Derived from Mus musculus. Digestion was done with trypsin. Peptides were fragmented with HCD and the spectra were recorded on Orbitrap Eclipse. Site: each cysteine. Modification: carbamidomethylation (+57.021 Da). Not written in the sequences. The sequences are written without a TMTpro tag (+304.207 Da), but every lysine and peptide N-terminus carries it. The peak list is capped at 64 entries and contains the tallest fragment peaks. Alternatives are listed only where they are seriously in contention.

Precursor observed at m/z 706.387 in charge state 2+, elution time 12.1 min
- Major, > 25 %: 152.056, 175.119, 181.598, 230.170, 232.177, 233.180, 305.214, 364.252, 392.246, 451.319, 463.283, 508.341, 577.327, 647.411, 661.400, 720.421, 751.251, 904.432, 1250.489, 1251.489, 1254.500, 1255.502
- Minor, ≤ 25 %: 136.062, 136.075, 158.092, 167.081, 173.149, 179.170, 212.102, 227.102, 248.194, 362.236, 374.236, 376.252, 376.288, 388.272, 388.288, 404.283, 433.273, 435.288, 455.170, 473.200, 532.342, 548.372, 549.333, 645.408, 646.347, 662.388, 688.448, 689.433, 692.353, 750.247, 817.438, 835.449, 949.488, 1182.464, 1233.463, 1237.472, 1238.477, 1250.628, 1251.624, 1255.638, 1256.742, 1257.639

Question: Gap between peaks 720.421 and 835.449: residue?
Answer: The difference is 115.028, which corresponds to serine (S) with formylation, residue mass 115.027.

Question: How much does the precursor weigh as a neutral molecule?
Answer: 1410.759 Da, which is the difference m/z − 1.00728 multiplied by 2.

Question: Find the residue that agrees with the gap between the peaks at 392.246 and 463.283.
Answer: The match is alanine (A): gap 71.037, residue mass 71.037.

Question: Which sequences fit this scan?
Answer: SANS[Formyl]PDGK
Match probability: 90%
Alternatives: -

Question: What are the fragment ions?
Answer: 305.214: intact tag; 364.252: a1; 392.246: b1; 435.288: a2; 451.319: y1; 463.283: b2; 508.341: y2; 549.333: a3; 577.327: b3; 692.353: b4; 720.421: y4; 817.438: y5-H2O; 835.449: y5; 904.432: b6; 949.488: y6

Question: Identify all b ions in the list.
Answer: b1, b2, b3, b4 and b6.

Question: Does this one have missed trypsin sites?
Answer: Zero missed sites.

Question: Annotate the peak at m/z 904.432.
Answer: That peak, m/z 904.432, is b6: the first 6 residues (SANSPD), charge 1+.

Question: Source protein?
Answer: Elongation factor 2 (Eef2, P58252), residues 276 to 283.